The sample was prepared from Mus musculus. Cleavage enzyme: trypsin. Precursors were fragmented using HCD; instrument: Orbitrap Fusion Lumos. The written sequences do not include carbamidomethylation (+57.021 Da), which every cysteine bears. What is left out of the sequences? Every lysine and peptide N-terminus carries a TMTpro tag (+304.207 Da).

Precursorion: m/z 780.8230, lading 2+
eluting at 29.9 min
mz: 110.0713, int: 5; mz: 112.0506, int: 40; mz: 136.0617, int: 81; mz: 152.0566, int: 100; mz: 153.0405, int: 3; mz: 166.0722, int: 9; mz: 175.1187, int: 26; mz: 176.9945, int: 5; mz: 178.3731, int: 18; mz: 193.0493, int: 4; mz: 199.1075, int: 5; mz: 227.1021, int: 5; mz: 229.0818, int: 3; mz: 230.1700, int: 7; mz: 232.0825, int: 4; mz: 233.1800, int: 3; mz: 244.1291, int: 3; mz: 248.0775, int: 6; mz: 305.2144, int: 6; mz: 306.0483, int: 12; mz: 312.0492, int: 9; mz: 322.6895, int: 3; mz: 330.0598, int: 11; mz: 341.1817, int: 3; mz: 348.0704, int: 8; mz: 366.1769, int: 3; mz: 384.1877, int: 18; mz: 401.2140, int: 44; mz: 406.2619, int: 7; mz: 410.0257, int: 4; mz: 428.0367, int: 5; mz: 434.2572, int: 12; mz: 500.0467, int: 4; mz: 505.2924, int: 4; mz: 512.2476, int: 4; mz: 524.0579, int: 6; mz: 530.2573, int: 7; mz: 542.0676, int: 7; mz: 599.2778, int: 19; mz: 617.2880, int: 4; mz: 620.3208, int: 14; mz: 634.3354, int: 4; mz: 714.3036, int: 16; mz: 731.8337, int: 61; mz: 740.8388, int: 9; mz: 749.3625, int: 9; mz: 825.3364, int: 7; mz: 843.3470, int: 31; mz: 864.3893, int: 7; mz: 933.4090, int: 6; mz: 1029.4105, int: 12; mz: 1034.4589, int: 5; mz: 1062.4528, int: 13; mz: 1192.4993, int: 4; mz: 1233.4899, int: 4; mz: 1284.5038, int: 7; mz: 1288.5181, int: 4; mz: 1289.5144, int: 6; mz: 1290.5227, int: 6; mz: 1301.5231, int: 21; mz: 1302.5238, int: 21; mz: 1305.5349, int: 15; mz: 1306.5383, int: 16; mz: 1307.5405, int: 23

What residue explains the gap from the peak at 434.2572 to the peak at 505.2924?
Taking the difference yields 71.0352, in agreement with alanine (A), residue mass 71.0371.

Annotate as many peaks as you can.
y1 +R = 175.12; y3 +PE = 401.21; y4 +E = 530.26; b1 +E = 434.26; b2 +A = 505.29; b3 +D = 620.32; b4 +E = 749.36; b5 +D = 864.39; y3-17 = 384.19; y4-18 = 512.25; y5-98 = 599.28; y6-98 = 714.30; y7-98 = 843.35; y9-98 = 1029.41; b6-98 = 933.41; b7-98 = 1062.45; a1 = 406.26; precursor-98^2+ = 731.83; tag ion = 305.21

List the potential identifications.
#1 EADEDS(+79.97)EPER (0.99)

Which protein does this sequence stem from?
Ubiquitin carboxyl-terminal hydrolase 39 (Usp39, Q3TIX9), residues 76 to 85.

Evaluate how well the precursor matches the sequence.
Error in ppm: +0.1 (calculated m/z 780.8229).

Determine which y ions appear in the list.
y1, y3 and y4.